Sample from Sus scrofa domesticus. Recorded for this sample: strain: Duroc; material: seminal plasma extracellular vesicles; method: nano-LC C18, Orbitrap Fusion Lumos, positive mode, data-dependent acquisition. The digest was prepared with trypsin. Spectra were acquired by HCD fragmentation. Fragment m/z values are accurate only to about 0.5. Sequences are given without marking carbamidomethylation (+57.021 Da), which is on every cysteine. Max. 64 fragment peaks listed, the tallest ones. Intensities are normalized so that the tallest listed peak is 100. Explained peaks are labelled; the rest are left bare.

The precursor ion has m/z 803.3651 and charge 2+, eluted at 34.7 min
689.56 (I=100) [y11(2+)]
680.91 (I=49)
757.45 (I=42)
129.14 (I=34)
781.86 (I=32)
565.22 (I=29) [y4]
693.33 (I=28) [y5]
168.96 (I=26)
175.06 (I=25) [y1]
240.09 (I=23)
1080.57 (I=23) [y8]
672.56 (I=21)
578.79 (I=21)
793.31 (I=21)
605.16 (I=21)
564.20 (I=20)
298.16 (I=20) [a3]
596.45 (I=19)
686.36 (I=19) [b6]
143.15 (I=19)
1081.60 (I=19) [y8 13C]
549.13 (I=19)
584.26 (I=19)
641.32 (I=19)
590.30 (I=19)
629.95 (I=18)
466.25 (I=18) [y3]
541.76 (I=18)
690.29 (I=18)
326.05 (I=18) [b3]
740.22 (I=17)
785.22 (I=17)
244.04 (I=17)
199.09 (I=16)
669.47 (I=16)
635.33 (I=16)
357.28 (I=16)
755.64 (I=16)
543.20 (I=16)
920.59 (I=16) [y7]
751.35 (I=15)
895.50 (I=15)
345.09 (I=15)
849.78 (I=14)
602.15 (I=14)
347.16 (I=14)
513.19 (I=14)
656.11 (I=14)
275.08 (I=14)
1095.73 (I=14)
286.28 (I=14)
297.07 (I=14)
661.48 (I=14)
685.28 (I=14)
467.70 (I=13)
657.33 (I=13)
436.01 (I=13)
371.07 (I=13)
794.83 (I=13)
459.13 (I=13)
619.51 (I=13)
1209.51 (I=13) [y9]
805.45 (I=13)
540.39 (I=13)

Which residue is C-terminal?
It is arginine (R).

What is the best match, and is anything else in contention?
{"[Acetyl]-ADPAECNIKVMCR": "high, 99%"}

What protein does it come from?
Kinesin-like protein (KIF5B, F1RWC5), residues 2 to 14 (shared; other genes: 2).